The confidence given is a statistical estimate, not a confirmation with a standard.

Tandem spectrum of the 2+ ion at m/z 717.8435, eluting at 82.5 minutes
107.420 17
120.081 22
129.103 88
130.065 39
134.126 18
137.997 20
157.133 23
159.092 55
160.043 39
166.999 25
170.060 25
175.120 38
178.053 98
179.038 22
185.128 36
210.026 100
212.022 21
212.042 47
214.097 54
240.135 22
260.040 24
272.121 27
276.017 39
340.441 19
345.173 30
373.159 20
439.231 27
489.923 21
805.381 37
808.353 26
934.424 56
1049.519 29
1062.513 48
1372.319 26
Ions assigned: {"y1": 175.120, "y3": 439.231, "y7": 805.381, "y8": 934.424, "y9": 1062.513, "b2": 373.159, "a2": 345.173, "Imm-W": 159.092}
First choice: WWKEGPPDYTR (almost certain, 99%)
Calculated monoisotopic mass: 1433.6728 Da
Error: -0.2 ppm
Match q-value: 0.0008
Taxon: Leishmania tarentolae
Observed mass: 1433.672 Da

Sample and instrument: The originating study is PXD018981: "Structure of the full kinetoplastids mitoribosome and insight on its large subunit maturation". The study covers Leishmania tarentolae and Trypanosoma cruzi cruzi. Enzymatic digestion was performed using trypsin. Which instrument and fragmentation? Q Exactive and HCD.